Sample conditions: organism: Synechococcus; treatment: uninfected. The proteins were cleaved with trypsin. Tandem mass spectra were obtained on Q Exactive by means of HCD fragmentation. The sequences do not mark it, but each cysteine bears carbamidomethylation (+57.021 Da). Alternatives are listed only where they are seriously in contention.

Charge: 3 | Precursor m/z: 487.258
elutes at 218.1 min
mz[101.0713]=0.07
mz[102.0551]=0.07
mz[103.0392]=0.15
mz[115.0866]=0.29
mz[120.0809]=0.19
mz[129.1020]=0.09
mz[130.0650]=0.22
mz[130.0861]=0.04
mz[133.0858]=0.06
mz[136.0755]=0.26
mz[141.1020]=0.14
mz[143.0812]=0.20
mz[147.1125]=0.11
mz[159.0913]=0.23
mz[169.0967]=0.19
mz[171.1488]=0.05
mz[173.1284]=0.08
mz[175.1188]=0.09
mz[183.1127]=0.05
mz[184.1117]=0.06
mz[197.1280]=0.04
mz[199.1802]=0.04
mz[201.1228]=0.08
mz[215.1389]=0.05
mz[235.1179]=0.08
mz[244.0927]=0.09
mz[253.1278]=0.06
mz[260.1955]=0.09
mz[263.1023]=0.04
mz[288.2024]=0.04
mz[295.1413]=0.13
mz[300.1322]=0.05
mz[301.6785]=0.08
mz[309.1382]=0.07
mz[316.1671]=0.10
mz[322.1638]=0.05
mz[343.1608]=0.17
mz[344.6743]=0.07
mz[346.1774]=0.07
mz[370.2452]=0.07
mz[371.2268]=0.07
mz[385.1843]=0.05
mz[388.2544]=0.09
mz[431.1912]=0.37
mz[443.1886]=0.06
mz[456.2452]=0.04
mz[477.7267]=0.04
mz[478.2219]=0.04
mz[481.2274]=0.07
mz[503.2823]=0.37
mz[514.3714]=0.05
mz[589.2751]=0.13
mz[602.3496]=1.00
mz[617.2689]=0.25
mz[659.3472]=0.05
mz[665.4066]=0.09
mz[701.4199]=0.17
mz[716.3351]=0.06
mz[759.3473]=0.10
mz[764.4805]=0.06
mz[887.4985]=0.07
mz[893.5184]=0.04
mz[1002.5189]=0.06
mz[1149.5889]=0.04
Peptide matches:
1. AAPAFDWVVDQLK: 99%
Elemental formula: C69H102N16O19; Share of listed intensity explained: 66%
Ions assigned:
| m/z | ion |
|---|---|
| 147.1125 | y1 |
| 260.1955 | y2 |
| 388.2544 | y3 |
| 503.2823 | y4 |
| 602.3496 | y5 |
| 301.6785 | y5^2 |
| 701.4199 | y6 |
| 887.4985 | y7 |
| 1002.5189 | y8 |
| 1149.5889 | y9 |
| 659.3472 | y11^2 |
| 143.0812 | b2 |
| 759.3473 | b7 |
| 129.1020 | y1-H2O |
| 130.0861 | y1-NH3 |
| 370.2452 | y3-H2O |
| 371.2268 | y3-NH3 |
| 115.0866 | a2 |
| 141.1020 | AP-CO internal |
| 169.0967 | AP internal |
| 244.0927 | DQ internal |
| 263.1023 | FD internal |
| 316.1671 | PAF internal |
| 343.1608 | VDQ internal |
| 431.1912 | PAFD internal |
| 456.2452 | VDQL internal |
| 617.2689 | PAFDW internal |
| 716.3351 | PAFDWV internal |
| 101.0713 | imm Q |
| 120.0809 | imm F |
| 159.0913 | imm W |